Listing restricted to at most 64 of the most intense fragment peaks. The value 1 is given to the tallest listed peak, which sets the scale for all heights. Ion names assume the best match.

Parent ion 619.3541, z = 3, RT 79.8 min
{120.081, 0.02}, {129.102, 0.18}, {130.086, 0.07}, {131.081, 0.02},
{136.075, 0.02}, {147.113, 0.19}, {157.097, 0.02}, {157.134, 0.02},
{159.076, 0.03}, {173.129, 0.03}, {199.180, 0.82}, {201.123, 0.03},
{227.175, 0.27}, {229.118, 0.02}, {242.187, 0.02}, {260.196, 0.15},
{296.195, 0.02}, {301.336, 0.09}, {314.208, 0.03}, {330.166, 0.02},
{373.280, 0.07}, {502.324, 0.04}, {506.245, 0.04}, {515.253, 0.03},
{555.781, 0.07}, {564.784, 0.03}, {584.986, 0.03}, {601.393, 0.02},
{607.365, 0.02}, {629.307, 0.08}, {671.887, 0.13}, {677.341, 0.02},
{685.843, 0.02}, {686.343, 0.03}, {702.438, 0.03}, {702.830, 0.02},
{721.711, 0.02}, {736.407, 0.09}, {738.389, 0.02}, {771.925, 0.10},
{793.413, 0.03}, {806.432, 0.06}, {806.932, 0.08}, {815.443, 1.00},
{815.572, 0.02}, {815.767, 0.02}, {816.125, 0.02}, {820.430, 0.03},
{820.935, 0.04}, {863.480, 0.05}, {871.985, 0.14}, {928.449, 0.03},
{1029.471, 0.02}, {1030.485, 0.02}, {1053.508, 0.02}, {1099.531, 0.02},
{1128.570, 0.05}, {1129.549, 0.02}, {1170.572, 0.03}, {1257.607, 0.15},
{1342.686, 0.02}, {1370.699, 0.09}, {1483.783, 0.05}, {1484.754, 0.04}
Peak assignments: 147.11 y1 +K; 260.20 y2 +L; 373.28 y3 +I; 502.32 y4 +E; 601.39 y5 +V; 702.44 y6 +T; 607.37 y10(2+); 671.89 y11(2+) +E; 736.41 y12(2+) +E; 771.93 y13(2+) +A; 815.44 y14(2+) +S; 871.99 y15(2+) +L; 227.18 b2 +LL; 314.21 b3 +S; 1483.78 b13; 129.10 y1-18; 130.09 y1-17; 242.19 y2-18; 806.43 y14-18(2+); 806.93 y14-17(2+); 296.20 b3-18; 199.18 a2; 131.08 int(SA-28); 159.08 int(SA); 173.13 int(LS-28); 201.12 int(LS); 229.12 int(VE); 330.17 int(TVE)
Best hit: LLSAEERINQTVEILK, probability 99%
Modified residues: none | Formula: C81H142N22O27 | Precursor error: -0.5 ppm | Bond coverage: 12 of 15 | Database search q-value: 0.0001 | Observed mass: 1855.040 Da

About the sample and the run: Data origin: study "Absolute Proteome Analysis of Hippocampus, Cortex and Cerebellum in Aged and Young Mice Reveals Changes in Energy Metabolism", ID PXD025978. Species: Mus musculus. Conditions of this sample: strain: C57BL/10J; extract: SDS lysate, MED FASP LysC and trypsin digest. The enzyme used for digestion was trypsin. Spectra were recorded on Q Exactive HF using HCD fragmentation.